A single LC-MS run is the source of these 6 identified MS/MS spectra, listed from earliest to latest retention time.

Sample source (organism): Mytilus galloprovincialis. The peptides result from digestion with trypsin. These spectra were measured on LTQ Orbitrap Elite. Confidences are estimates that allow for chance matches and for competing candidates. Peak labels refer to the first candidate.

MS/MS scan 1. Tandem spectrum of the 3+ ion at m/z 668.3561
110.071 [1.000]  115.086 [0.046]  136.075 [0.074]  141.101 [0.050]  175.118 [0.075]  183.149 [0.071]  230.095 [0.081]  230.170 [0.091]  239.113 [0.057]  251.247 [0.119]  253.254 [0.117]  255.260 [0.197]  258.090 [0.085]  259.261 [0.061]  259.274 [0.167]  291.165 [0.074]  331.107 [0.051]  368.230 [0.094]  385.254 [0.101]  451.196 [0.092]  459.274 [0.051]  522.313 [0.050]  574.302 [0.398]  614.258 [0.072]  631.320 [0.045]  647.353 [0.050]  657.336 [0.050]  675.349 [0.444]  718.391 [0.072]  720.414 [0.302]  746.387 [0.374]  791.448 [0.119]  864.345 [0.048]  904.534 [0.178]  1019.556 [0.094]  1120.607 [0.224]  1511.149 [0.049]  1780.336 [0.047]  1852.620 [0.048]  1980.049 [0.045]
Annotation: 110.071 imm H; 675.349 b5+; 574.302 b4+; 746.387 b6+; 720.414 y6+; 1120.607 y10+; 904.534 y8+; 791.448 y7+; 385.254 y3+; 368.230 y3-NH3+; 1019.556 y9+; 230.170 whole tag; 175.118 y1+; 718.391 a6+; 239.113 int(HT); 459.274 b3+; 657.336 b5-H2O+; 647.353 a5+; 522.313 y4+
Top candidate: (tmt)-AASDTAHTDLAPTHPIR
Match probability: 99%
Monoisotopic mass: 2002.0435 Da | Precursor mass error: +1.5 ppm | Bonds covered: 12 of 16 | Protein match: 14-3-3 protein epsilon (MGAL_10B038779, A0A8B6GKK5) | Neutral mass: 2002.046 Da

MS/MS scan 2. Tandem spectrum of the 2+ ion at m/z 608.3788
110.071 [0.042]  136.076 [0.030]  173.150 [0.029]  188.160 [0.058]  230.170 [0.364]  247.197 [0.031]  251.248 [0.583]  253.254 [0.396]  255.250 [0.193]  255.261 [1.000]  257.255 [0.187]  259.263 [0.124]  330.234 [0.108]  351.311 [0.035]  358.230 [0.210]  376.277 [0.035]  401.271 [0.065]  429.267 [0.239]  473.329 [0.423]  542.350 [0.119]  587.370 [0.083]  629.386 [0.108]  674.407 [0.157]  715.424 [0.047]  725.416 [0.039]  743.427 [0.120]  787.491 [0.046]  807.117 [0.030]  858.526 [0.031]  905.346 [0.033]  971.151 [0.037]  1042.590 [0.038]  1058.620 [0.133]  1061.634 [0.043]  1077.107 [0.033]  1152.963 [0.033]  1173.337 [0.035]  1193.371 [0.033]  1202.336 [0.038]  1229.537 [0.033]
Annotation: 473.329 y2+; 230.170 whole tag; 429.267 b2+; 358.230 b1+; 674.407 y4+; 743.427 b5+; 542.350 b3+; 629.386 b4+; 330.234 a1+; 587.370 y3+; 401.271 a2+; 787.491 y5+; 725.416 b5-H2O+; 376.277 y1+; 858.526 y6+
Top candidate: (tmt)-QAISNPK(tmt)
Match probability: 99%
Monoisotopic mass: 1214.7389 Da | Precursor mass error: +3.4 ppm | Bonds covered: 6 of 6 | Protein match: CYRIA/CYRIB Rac1 binding domain-containing protein (MGAL_10B050588, A0A8B6FTK4) | Neutral mass: 1214.743 Da

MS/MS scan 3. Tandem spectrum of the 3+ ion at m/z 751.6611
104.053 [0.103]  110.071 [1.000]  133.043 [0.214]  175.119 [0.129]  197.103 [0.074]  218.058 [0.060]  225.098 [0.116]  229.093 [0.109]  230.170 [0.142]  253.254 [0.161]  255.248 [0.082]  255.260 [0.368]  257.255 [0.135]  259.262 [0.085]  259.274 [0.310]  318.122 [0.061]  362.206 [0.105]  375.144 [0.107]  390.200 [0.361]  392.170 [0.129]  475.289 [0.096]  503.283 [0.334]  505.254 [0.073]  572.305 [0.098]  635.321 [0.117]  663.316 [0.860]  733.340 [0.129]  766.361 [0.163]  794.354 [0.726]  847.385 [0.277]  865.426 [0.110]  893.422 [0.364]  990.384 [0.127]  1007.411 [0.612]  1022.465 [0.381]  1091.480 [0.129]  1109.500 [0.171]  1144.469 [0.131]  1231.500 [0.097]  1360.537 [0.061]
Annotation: 110.071 imm H; 663.316 b3+; 794.354 b4+; 1007.411 y8+; 1022.465 b6+; 893.422 b5+; 390.200 b1+; 503.283 b2+; 847.385 y7+; 133.043 imm C(cam); 1109.500 b7+; 766.361 a4+; 230.170 whole tag; 1144.469 y9+; 733.340 y6+; 1091.480 b7-H2O+; 392.170 y3+; 175.119 y1+; 990.384 y8-NH3+; 635.321 a3+; 225.098 int(SH); 865.426 a5+; 229.093 int(NN); 375.144 y3-NH3+; 362.206 a1+; 104.053 imm M; 1231.500 y10+; 475.289 a2+; 197.103 int(SH-CO); 505.254 y4+; 318.122 y2-NH3+; 1360.537 y11+; 218.058 int(GC(cam))
Top candidate: (tmt)-C(cam)IC(cam)MVESHC(cam)NNNIGC(cam)R
Match probability: 99%
Monoisotopic mass: 2251.9580 Da | Precursor mass error: +1.5 ppm | Bonds covered: 13 of 15 | Neutral mass: 2251.961 Da

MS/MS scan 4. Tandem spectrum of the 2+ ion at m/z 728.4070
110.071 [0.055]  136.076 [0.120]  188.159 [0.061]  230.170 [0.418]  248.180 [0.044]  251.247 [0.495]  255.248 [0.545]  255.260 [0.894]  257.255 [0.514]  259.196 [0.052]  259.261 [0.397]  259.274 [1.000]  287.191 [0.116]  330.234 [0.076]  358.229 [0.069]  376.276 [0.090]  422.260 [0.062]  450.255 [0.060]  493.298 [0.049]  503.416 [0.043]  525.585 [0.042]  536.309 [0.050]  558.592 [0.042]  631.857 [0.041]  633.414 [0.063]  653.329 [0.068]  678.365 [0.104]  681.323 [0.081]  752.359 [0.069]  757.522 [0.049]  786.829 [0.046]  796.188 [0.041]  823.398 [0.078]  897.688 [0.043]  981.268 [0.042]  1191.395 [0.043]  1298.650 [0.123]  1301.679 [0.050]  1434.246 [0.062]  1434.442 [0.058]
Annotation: 230.170 whole tag; 136.076 imm Y; 287.191 b1+; 376.276 y1+; 681.323 b4+; 823.398 b6+; 330.234 a2+; 358.229 b2+; 752.359 b5+; 653.329 a4+; 633.414 y4+; 259.196 a1+; 493.298 a3+
Top candidate: (tmt)-GAYC(cam)AASVAK(tmt)
Match probability: 90%
Monoisotopic mass: 1454.7957 Da | Precursor mass error: +2.6 ppm | Bonds covered: 6 of 9 | Protein match: Protein farnesyltransferase subunit beta (MGAL_10B024432, A0A8B6CJ53) | Neutral mass: 1454.799 Da

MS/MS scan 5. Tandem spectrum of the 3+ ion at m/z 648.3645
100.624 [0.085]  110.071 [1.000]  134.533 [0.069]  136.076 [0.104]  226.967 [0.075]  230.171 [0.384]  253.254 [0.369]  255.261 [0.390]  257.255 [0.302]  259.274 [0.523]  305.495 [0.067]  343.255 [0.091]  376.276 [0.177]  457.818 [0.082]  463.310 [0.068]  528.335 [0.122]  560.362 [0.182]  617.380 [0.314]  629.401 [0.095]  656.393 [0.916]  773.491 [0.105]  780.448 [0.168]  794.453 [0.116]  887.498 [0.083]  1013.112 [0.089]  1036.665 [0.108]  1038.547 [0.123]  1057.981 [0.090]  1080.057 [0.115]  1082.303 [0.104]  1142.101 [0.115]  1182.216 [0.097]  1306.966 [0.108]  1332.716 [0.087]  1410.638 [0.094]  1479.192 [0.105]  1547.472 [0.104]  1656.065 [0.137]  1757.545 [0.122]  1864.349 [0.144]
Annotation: 110.071 imm H; 656.393 b4+; 230.171 whole tag; 617.380 y4+; 560.362 y3+; 376.276 y1+; 780.448 y5+; 528.335 b3+; 136.076 imm Y; 343.255 b1+; 463.310 y2+
Top candidate: (tmt)-LQGQHIGEAYGPSK(tmt)
Match probability: 99%
Monoisotopic mass: 1942.0678 Da | Precursor mass error: +2.0 ppm | Bonds covered: 8 of 13 | Protein match: DRBM domain-containing protein (MGAL_10B036641, A0A8B6D977) | Neutral mass: 1942.072 Da

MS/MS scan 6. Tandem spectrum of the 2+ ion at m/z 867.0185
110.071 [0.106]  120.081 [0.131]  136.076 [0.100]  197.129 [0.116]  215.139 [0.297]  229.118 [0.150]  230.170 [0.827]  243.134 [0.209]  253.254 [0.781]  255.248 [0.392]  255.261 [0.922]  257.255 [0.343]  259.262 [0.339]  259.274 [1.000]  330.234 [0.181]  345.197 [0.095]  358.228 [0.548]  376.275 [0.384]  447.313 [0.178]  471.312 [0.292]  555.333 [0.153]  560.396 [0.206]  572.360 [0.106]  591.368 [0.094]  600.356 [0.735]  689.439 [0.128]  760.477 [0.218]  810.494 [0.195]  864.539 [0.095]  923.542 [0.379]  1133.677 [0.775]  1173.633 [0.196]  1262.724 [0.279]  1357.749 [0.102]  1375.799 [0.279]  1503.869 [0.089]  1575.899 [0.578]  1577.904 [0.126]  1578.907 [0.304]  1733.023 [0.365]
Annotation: 230.170 whole tag; 1133.677 y8+; 600.356 b3+; 358.228 b1+; 376.275 y1+; 923.542 y6+; 1733.023 p+; 215.139 int(IE-CO); 471.312 b2+; 1262.724 y9+; 1375.799 y10+; 760.477 y5+; 243.134 int(IE); 560.396 y3+; 1173.633 b8+; 810.494 b5+; 330.234 a1+; 447.313 y2+; 689.439 y4+; 572.360 a3+; 1357.749 b10+; 136.076 imm Y
Top candidate: (tmt)-QIEPIYAELAK(tmt)
Match probability: 99%
Monoisotopic mass: 1732.0177 Da | Precursor mass error: +2.8 ppm | Bonds covered: 9 of 10 | Protein match: Protein disulfide-isomerase (MGAL_10B042352, A0A8B6BL85) | Neutral mass: 1732.022 Da